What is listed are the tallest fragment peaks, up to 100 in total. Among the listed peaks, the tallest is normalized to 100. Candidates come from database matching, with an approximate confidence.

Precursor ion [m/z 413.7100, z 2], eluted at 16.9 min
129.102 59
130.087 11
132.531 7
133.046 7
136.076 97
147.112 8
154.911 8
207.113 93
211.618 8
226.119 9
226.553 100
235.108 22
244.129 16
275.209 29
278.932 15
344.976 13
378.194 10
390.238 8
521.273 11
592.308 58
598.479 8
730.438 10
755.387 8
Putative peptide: AYAMDKK
Probability: 99%
Modified residues: none | Formula: C36H59N9O11S | Calculated mass: 825.4055 Da | Matched intensity: 70% | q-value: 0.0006 | Protein: Peptide ABC transporter substrate-binding protein (CBS1_06675, A0ABX5QSF3) | Protein's organism: Fervidobacterium changbaicum | Termini: one end was not made by the enzyme
Fragment ions: 129.102: y1-H2O | 130.087: y1-NH3 | 136.076: immonium Y | 147.112: y1 | 207.113: a2 | 235.108: b2 | 244.129: internal-DK | 275.209: y2 | 378.194: y6++ | 390.238: y3 | 521.273: y4 | 592.308: y5 | 755.387: y6

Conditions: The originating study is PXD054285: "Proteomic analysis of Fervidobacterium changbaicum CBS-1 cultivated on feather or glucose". Sample organism: Fervidobacterium changbaicum. Conditions of this sample: strain: CBS-1; genome: CP026721. Protease for the digest: trypsin. Spectra from Orbitrap Exploris 480.